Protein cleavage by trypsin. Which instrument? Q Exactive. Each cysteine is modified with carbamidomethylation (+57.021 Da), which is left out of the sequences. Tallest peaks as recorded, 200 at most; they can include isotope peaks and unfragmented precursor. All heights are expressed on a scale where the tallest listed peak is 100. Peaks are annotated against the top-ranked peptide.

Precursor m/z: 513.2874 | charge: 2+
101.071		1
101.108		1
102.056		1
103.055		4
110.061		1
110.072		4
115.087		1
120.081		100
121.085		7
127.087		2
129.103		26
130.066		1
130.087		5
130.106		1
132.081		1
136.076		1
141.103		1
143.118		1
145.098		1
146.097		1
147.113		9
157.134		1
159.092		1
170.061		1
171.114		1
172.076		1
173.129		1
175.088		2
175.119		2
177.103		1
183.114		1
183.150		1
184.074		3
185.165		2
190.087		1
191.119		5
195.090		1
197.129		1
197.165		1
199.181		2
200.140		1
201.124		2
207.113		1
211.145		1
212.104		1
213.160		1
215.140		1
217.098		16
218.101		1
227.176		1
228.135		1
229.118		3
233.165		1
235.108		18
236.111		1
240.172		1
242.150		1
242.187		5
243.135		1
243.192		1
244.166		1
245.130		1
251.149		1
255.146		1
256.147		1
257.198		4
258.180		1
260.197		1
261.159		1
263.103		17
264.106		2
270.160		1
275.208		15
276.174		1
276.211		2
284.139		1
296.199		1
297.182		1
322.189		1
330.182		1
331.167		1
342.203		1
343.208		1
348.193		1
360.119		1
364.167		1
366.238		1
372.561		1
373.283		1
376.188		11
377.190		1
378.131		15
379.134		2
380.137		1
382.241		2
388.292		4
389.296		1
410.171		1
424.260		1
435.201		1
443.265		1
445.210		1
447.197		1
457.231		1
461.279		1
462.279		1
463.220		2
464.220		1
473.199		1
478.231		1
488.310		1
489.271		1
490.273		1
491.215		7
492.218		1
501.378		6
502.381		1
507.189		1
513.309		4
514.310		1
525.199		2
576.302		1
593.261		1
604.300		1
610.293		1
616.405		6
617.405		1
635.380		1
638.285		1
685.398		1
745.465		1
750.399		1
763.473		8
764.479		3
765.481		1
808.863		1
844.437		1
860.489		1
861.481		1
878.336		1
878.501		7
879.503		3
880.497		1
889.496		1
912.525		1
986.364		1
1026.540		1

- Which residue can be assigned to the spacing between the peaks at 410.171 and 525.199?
  The observed gap, 115.028, agrees with the residue mass of aspartate (D), 115.027.

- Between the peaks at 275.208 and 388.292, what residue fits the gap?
  Here the gap is 113.084, a match for leucine or isoleucine (L/I) with its residue mass of 113.084.

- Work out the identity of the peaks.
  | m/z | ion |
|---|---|
| 147.113 | y1 |
| 275.208 | y2 |
| 388.292 | y3 |
| 501.378 | y4 |
| 616.405 | y5 |
| 763.473 | y6 |
| 382.241 | y6(2+) |
| 878.501 | y7 |
| 263.103 | b2 |
| 410.171 | b3 |
| 525.199 | b4 |
| 638.285 | b5 |
| 129.103 | y1-18 |
| 130.087 | y1-17 |
| 257.198 | y2-18 |
| 258.180 | y2-17 |
| 745.465 | y6-18 |
| 860.489 | y7-18 |
| 861.481 | y7-17 |
| 507.189 | b4-18 |
| 235.108 | a2 |
| 610.293 | a5 |
| 199.181 | int(LI-28) |
| 201.124 | int(DL-28) |
| 227.176 | int(LI) |
| 229.118 | int(DL) |
| 242.187 | int(IK) |
| 342.203 | int(DLI) |
| 376.188 | int(FDL) |
| 378.131 | int(DFD) |
| 489.271 | int(FDLI) |
| 491.215 | int(DFDL) |
| 101.108 | immonium K |
| 120.081 | immonium F |
| 121.085 | immonium F M+1 |
| 130.106 | y1-18 M+1 |
| 236.111 | a2 M+1 |
| 243.192 | int(IK) M+1 |
| 264.106 | b2 M+1 |
| 276.211 | y2 M+1 |
| 343.208 | int(DLI) M+1 |
| 377.190 | int(FDL) M+1 |
| 379.134 | int(DFD) M+1 |
| 380.137 | int(DFD) M+2 |
| 389.296 | y3 M+1 |
| 490.273 | int(FDLI) M+1 |
| 492.218 | int(DFDL) M+1 |
| 502.381 | y4 M+1 |
| 617.405 | y5 M+1 |
| 764.479 | y6 M+1 |
| 765.481 | y6 M+2 |
| 879.503 | y7 M+1 |

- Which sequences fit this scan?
  FDFDLIKK, probability 0.99

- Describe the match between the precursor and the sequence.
  The expected m/z is 513.2869, making the error +0.9 ppm.

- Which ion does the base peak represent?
  Peak at m/z 120.081, assigned immonium F: the immonium ion of phenylalanine.

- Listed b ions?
  b2, b3, b4 and b5.

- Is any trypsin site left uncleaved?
  Total missed: 1 (after K7).